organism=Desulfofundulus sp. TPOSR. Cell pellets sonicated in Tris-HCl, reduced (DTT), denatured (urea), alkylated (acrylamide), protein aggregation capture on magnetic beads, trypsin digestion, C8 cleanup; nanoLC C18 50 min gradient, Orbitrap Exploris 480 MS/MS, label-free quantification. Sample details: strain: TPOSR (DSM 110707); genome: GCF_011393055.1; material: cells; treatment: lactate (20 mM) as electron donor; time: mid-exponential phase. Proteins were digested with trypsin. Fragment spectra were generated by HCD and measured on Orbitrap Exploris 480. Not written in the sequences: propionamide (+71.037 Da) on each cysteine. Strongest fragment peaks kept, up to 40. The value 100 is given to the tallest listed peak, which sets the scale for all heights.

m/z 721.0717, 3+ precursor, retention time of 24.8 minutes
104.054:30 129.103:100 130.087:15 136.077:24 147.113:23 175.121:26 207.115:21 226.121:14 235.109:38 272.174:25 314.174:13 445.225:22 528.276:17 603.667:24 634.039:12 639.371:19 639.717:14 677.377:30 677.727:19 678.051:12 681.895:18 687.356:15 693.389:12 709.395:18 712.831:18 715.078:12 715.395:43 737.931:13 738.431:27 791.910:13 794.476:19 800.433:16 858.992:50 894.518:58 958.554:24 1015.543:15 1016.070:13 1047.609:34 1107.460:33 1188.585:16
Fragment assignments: 129.103 [y1-18], 894.518 [y16^2+], 858.992 [y15^2+], 715.395 [precursor-17^3+], 1047.609 [y9], 104.054 [immonium M], 958.554 [y17^2+], 147.113 [y1], 445.225 [b4], 794.476 [y14^2+], 800.433 [b7], 130.087 [y1-17], 687.356 [b6], 1015.543 [b9], 737.931 [y13^2+], 314.174 [AEL internal], 715.078 [precursor-18^3+]
Proposed peptide: MNKAELISQVAEKTELTKK
Confidence: 99%
Modified residues: none; Elemental formula: C93H165N25O31S; Theoretical neutral mass: 2160.1824 Da; Precursor error: +5.0 ppm; Explained intensity: 52%; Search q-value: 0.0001; Measured neutral mass: 2160.193 Da; Residues whose order the peaks leave open: M1-N2, S8-Q9, A11-K18